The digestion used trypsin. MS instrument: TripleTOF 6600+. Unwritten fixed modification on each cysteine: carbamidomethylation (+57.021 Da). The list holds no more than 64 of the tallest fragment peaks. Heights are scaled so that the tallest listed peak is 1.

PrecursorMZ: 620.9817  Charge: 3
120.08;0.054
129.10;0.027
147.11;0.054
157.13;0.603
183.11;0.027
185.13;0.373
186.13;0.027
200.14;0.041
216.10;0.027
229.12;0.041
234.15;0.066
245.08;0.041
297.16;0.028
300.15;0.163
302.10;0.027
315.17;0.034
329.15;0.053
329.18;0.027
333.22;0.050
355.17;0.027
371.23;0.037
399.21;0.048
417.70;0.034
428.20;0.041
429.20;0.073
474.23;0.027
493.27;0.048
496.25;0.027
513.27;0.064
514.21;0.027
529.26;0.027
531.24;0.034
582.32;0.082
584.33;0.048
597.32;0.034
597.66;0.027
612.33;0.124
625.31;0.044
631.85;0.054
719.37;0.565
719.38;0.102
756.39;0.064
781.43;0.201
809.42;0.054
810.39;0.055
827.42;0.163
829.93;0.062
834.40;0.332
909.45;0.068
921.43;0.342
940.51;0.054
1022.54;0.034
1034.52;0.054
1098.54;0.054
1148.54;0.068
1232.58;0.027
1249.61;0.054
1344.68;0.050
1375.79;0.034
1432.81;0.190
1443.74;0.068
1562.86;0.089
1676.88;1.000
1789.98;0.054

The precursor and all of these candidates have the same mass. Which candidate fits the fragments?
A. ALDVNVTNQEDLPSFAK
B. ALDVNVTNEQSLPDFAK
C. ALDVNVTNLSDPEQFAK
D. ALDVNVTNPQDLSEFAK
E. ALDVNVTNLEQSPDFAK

ALDVNVTNLSDPEQFAK, choice C. Number of matched b and y ions: 11 for A, 11 for B, 17 for C, 12 for D and 13 for E.

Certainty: confident
Matched peaks:
147.11: y1
183.11: y3^2
493.27: y4
719.37: y6
834.40: y7
417.70: y7^2
921.43: y8
1034.52: y9
1148.54: y10
1249.61: y11
625.31: y11^2
185.13: b2
300.15: b3
513.27: b5
612.33: b6
827.42: b8
940.51: b9
200.14: y2-H2O
1232.58: y11-NH3
809.42: b8-H2O
810.39: b8-NH3
157.13: a2
216.10: int TN
229.12: int LD
329.18: int TNL
120.08: immonium F
Probable second peptide in the scan: ALDEGLVARDELFVVSK (3+), giving y2 234.15, b4 429.20, y12 1375.79, y13 1432.81, y15 1676.88